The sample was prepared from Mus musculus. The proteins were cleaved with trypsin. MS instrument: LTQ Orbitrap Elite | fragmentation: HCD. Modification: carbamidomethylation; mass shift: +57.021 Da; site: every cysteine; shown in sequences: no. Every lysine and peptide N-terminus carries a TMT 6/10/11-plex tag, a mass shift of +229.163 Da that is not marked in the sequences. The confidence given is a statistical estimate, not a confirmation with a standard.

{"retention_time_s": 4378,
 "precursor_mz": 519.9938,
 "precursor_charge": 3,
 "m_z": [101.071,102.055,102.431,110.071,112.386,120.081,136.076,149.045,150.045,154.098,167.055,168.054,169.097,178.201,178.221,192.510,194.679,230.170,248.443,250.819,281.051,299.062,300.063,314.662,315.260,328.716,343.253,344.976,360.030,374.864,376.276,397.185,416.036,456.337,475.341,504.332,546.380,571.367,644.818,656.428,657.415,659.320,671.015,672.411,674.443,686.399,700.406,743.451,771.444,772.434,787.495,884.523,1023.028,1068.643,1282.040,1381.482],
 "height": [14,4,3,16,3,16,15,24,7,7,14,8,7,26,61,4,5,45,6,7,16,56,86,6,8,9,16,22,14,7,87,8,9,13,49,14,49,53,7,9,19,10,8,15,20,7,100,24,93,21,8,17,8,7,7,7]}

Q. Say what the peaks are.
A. {"376.276": "y1", "475.341": "y2", "546.380": "y3", "674.443": "y4", "343.253": "b1", "456.337": "b2", "571.367": "b3", "700.406": "b4", "771.444": "b5", "884.523": "b6", "656.428": "y4-18", "657.415": "y4-17", "315.260": "a1", "672.411": "a4", "743.451": "a5", "101.071": "Q immonium", "102.055": "E immonium", "230.170": "intact tag"}

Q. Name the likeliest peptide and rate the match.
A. LLDEAIQAVK
Estimated confidence: confident

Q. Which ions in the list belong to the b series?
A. b1, b2, b3, b4, b5 and b6.

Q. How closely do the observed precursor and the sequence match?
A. m/z (calc) = 519.9921; error = +3.4 ppm.

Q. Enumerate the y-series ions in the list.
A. y1, y2, y3 and y4.

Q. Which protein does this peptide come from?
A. Vacuolar protein sorting-associated protein 35 (Vps35, Q9EQH3), residues 15 to 24.